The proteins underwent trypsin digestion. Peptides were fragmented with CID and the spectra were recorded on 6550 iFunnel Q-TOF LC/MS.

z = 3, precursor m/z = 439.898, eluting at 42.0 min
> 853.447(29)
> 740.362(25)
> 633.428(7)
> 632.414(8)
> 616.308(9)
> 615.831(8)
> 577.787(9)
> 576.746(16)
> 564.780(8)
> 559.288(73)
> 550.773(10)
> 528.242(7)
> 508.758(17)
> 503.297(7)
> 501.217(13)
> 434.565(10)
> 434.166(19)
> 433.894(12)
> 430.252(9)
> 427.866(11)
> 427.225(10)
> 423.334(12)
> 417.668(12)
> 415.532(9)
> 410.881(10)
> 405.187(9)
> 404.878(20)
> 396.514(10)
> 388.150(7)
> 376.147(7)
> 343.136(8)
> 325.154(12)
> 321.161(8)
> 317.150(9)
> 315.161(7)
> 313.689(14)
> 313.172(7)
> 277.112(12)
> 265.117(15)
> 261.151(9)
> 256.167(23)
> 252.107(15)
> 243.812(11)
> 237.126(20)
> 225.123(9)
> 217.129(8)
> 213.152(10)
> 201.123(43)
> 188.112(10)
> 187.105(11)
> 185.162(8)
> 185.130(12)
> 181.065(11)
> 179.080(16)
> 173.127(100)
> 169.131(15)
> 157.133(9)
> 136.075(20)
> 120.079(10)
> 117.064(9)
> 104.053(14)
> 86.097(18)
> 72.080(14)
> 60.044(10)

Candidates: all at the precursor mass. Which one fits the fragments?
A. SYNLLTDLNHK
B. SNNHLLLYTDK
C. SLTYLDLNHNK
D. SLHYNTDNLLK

C

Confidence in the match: very high
Labelled peaks:
mz,ion
60.04,a1
86.10,L/I immonium
136.08,Y immonium
173.13,a2
201.12,b2
252.11,int NH
261.15,y2
265.12,int TY
313.17,y5^2+
427.23,y7^2+
433.89,prec-H2O^3+
508.76,y8^2+
550.77,y9-NH3^2+
559.29,y9^2+
577.79,b10-NH3^2+
615.83,y10^2+
740.36,y6
853.45,y7